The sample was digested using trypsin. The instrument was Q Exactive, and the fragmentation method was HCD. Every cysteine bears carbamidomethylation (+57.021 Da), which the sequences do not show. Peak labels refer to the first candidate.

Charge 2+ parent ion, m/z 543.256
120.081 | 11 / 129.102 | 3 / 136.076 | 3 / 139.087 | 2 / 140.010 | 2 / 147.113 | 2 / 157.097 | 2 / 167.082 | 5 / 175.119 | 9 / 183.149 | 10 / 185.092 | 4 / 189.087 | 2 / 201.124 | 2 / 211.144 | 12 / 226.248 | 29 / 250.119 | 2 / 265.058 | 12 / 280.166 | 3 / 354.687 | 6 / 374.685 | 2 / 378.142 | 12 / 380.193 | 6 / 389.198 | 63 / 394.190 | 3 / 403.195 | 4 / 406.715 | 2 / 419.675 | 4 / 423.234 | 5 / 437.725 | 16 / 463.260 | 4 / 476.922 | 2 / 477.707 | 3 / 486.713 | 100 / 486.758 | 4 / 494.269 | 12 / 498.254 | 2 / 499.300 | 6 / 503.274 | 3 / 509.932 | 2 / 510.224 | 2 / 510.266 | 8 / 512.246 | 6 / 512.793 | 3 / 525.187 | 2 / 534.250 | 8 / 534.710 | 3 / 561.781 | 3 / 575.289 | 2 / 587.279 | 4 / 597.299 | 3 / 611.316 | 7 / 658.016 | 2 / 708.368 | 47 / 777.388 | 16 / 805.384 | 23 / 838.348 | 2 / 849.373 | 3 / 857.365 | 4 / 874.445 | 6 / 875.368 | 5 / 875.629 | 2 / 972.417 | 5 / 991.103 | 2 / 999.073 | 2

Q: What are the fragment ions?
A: F immonium = 120.081, y1 = 175.119, a2 = 183.149, TS internal = 189.087, b2 = 211.144, PS[Phospho] internal = 265.058, b3-H3PO4 = 280.166, y6++ = 354.687, b3 = 378.142, y7-H3PO4++ = 389.198, y3 = 423.234, y8-H3PO4++ = 437.725, y8-H2O++ = 477.707, y8++ = 486.713, parent-H3PO4++ = 494.269, y4 = 510.266, parent-H2O++ = 534.250, y5 = 611.316, y6 = 708.368, y7-H3PO4 = 777.388, y8-H3PO4 = 874.445, y7 = 875.368, y8 = 972.417

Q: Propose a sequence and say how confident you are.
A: LPS[Phospho]PTSTFR
Est. probability: 0.99
Competing matches: none

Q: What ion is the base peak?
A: The peak at m/z 486.713 is the ion y8++, which here means the last 8 residues (PSPTSTFR), charge 2+.

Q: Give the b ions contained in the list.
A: b2 and b3.